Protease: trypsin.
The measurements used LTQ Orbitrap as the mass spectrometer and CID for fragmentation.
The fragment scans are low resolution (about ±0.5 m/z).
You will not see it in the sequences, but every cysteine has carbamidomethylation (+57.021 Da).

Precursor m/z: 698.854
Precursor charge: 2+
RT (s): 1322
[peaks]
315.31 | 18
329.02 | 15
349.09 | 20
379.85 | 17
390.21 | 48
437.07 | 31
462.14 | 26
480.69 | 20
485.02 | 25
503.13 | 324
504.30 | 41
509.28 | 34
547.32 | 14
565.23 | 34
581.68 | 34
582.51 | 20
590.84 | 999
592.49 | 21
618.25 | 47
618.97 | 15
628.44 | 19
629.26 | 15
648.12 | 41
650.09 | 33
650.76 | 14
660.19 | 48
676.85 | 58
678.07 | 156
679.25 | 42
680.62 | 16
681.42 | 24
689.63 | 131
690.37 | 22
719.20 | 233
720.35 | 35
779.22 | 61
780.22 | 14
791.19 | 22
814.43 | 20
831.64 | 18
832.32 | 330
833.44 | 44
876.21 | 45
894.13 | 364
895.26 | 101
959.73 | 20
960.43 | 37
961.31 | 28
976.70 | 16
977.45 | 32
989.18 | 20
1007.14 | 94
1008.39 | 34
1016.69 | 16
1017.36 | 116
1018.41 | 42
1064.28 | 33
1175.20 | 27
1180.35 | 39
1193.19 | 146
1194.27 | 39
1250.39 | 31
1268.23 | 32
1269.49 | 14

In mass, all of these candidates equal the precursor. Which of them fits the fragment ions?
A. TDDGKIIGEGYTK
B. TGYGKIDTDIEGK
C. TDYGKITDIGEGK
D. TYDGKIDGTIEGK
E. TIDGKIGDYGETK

(C)

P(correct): 99%
Fragment assignments:
590.84 → y(11)++
894.13 → b(8)
832.32 → y(8)
503.13 → y(5)
719.20 → y(7)
678.07 → b(6)
1193.19 → b(11)
689.63 → precursor-H2O++
1017.36 → y(10)
895.26 → b(8) M+1
1007.14 → b(9)
779.22 → b(7)
660.19 → b(6)-H2O
618.25 → y(6)
876.21 → b(8)-H2O
833.44 → y(8) M+1
679.25 → b(6) M+1
1018.41 → y(10) M+1
648.12 → y(12)++
504.30 → y(5) M+1
1194.27 → b(11) M+1
1180.35 → y(11)
960.43 → y(9)
720.35 → y(7) M+1
509.28 → y(10)++
565.23 → b(5)
1064.28 → b(10)
437.07 → b(4)
1250.39 → b(12)
961.31 → y(9) M+1
485.02 → y(5)-H2O
989.18 → b(9)-H2O
780.22 → b(7) M+1